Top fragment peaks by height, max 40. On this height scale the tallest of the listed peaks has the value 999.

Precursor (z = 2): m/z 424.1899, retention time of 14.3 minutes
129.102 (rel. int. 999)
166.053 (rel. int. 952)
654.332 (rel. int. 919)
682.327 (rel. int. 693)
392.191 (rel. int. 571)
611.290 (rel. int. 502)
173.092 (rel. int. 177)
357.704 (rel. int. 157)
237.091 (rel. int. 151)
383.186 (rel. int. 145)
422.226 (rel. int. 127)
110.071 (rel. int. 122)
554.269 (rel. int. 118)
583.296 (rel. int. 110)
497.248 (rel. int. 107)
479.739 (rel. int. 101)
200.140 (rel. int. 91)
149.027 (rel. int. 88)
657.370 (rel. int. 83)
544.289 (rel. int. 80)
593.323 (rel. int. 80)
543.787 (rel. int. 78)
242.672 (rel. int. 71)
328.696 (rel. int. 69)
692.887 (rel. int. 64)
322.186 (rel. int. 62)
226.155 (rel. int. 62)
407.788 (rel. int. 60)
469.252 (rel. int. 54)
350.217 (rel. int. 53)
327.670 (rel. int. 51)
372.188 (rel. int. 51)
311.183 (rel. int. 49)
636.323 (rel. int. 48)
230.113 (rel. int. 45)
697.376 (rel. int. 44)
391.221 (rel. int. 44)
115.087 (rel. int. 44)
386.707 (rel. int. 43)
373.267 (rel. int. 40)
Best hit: GPRGEGGAM(ox)
Match confidence: 0.98
Modifications: oxidation on M9; Elemental formula: C32H54N12O13S; Calculated mass: 846.3654 Da; Matched intensity: 60%; Bonds covered: 5 of 8; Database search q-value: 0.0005; Observed mass: 846.365 Da; Order not fixed by the main ion series: G1-R3, G4-E5
Peak labels:
y1	166.05
y2-CH4SO	173.09
y3-CH4SO	230.11
y2	237.09
b3	311.18
precursor-CH4SO^2	392.19
a5	469.25
b5	497.25
b6	554.27
a7	583.30
b7	611.29
a8	654.33
b8	682.33

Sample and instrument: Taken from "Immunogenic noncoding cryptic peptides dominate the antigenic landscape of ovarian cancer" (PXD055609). The biological material was derived from Homo sapiens. Was there a digestion step? No, the peptides were measured without protease treatment. The instrument in this experiment was Orbitrap Eclipse; ions were fragmented by HCD.